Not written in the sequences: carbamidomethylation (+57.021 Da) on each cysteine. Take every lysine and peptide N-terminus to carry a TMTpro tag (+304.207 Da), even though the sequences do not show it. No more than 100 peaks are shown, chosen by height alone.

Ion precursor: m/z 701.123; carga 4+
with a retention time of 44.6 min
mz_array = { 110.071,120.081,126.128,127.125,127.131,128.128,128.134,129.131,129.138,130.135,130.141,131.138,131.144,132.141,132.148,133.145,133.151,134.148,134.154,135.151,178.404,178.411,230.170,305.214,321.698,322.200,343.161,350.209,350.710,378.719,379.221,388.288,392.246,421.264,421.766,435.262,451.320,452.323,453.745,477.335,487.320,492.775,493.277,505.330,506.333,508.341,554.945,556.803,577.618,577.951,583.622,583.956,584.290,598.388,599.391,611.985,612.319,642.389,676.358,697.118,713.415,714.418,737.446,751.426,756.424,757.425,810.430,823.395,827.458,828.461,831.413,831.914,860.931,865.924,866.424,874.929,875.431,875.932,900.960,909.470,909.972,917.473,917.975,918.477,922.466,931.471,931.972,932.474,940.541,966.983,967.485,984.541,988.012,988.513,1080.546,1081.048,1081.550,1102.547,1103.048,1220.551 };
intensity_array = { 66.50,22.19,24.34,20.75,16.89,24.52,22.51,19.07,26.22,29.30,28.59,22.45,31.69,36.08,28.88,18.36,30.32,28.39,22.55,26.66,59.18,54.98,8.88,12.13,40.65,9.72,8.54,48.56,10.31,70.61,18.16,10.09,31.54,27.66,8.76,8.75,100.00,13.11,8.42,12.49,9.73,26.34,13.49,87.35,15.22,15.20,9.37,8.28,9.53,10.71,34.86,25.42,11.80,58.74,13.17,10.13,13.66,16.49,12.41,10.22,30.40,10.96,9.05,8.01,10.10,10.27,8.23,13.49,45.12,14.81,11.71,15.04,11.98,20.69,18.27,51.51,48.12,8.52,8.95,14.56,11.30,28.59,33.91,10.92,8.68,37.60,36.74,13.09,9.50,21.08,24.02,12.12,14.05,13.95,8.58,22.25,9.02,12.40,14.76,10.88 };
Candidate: SLHGGIDQYDRDSIINDFK (firm)
Elemental formula: C111[13C]14H195N29[15N]4O39; Calculated monoisotopic mass: 2800.4641 Da; Share of listed intensity explained: 81%; Bonds covered: 15 of 18; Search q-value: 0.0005; Protein: Probable ATP-dependent RNA helicase DDX46 (DDX46, Q7L014); Location: 648-666; Protein's organism: Homo sapiens; Residues the ladder does not order: Y9-D12
Identified fragments:
m/z 110.071: imm(H)
m/z 120.081: imm(F)
m/z 126.128: reporter ion
m/z 127.125: reporter ion
m/z 127.131: reporter ion
m/z 128.128: reporter ion
m/z 128.134: reporter ion
m/z 129.131: reporter ion
m/z 129.138: reporter ion
m/z 130.135: reporter ion
m/z 130.141: reporter ion
m/z 131.138: reporter ion
m/z 131.144: reporter ion
m/z 132.141: reporter ion
m/z 132.148: reporter ion
m/z 133.145: reporter ion
m/z 133.151: reporter ion
m/z 134.148: reporter ion
m/z 134.154: reporter ion
m/z 135.151: reporter ion
m/z 305.214: whole tag
m/z 321.698: b3++
m/z 322.200: b3++ iso1
m/z 343.161: int IND
m/z 350.209: b4++
m/z 350.710: b4++ iso1
m/z 378.719: b5++
m/z 379.221: b5++ iso1
m/z 392.246: b1
m/z 435.262: b6++
m/z 451.320: y1
m/z 452.323: y1 iso1
m/z 477.335: a2
m/z 487.320: b2-H2O
m/z 492.775: b7++
m/z 493.277: b7++ iso1
m/z 505.330: b2
m/z 506.333: b2 iso1
m/z 556.803: b8++
m/z 583.622: b13+++
m/z 583.956: b13+++ iso1
m/z 584.290: b13+++ iso2
m/z 598.388: y2
m/z 599.391: y2 iso1
m/z 642.389: b3
m/z 713.415: y3
m/z 714.418: y3 iso1
m/z 756.424: b5
m/z 810.430: y4-NH3
m/z 827.458: y4
m/z 828.461: y4 iso1
m/z 831.413: b12++
m/z 831.914: b12++ iso1
m/z 865.924: b13-H2O++
m/z 866.424: b13-H2O++ iso1
m/z 874.929: b13++
m/z 875.431: b13++ iso1
m/z 875.932: b13++ iso2
m/z 900.960: y12-NH3++
m/z 909.470: y12++
m/z 909.972: y12++ iso1
m/z 922.466: b14-H2O++
m/z 931.471: b14++
m/z 931.972: b14++ iso1
m/z 932.474: b14++ iso2
m/z 940.541: y5
m/z 966.983: y13++
m/z 967.485: y13++ iso1
m/z 984.541: b7
m/z 988.012: b15++
m/z 988.513: b15++ iso1
m/z 1080.546: y16++
m/z 1102.547: b17++
m/z 1103.048: b17++ iso1

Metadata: organism=Homo sapiens. Peptides were produced with trypsin as the protease. Spectra from Orbitrap Fusion Lumos, fragmentation method HCD.